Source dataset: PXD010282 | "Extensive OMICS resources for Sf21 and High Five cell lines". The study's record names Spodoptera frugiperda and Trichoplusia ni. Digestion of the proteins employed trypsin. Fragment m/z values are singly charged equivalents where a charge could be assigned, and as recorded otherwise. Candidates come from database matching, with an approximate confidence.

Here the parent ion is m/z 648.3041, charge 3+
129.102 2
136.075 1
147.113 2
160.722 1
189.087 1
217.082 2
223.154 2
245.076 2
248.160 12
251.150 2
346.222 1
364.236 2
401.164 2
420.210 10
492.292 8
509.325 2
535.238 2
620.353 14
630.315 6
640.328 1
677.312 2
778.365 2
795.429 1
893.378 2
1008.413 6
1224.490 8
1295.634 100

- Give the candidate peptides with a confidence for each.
  HILQQVSEDDTNETADK
P(correct): 99%

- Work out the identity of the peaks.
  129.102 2 y1-H2O
136.075 1 n/a
147.113 2 y1
160.722 1 n/a
189.087 1 n/a
217.082 2 n/a
223.154 2 a2
245.076 2 n/a
248.160 12 n/a
251.150 2 b2
346.222 1 b3-H2O
364.236 2 b3
401.164 2 n/a
420.210 10 n/a
492.292 8 b4
509.325 2 n/a
535.238 2 n/a
620.353 14 b5
630.315 6 n/a
640.328 1 n/a
677.312 2 y6
778.365 2 y7
795.429 1 n/a
893.378 2 y8
1008.413 6 y9
1224.490 8 y11
1295.634 100 n/a

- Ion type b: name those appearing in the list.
  b2, b3, b4 and b5.

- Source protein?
  Zinc finger protein 501-like (LOC113508031, A0A7E5X332, Trichoplusia ni), residues 379 to 395.